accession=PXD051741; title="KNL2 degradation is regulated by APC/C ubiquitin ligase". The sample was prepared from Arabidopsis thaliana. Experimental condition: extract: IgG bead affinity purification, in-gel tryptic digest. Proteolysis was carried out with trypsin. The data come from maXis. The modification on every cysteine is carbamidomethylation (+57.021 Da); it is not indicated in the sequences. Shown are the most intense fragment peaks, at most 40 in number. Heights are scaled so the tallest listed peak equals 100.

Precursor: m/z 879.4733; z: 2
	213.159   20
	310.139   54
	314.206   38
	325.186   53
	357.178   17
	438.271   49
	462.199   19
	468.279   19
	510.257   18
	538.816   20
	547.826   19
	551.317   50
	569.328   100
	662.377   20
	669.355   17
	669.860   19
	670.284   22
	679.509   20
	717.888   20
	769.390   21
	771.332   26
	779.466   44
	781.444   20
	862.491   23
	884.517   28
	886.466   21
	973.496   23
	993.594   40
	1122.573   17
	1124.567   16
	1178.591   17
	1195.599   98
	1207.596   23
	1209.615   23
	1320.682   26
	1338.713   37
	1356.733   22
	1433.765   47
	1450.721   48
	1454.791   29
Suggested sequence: [+26.0157]-QAVLLSATEASEMILR - outside chance
Observed mass: 1756.932 Da
Assigned peaks: 325.19 = b3, 438.27 = b4, 1207.60 = y11, 1320.68 = y12, 1433.77 = y13